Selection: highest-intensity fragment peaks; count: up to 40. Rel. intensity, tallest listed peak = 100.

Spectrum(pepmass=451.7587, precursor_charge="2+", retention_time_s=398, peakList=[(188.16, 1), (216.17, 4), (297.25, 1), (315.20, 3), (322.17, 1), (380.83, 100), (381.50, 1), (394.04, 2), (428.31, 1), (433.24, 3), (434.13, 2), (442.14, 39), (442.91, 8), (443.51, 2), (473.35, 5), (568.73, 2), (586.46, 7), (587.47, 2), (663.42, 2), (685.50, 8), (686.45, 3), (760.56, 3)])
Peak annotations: 760.56 is y7 | 380.83 is y7^2
Call: AAPPPQPPK (fairly confident)
Modifications: none
Molecular formula: C42H67N11O11
Calculated monoisotopic mass: 901.5022 Da
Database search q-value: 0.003
Measured neutral mass: 901.503 Da
Residues the ladder does not order: P3-K9

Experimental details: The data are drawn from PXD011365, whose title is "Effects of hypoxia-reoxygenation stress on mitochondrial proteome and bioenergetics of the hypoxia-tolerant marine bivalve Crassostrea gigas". Derived from Magallana gigas. The proteins underwent trypsin digestion. Ion dissociation was performed by CID. Expect fragment mass errors of up to 0.5 m/z.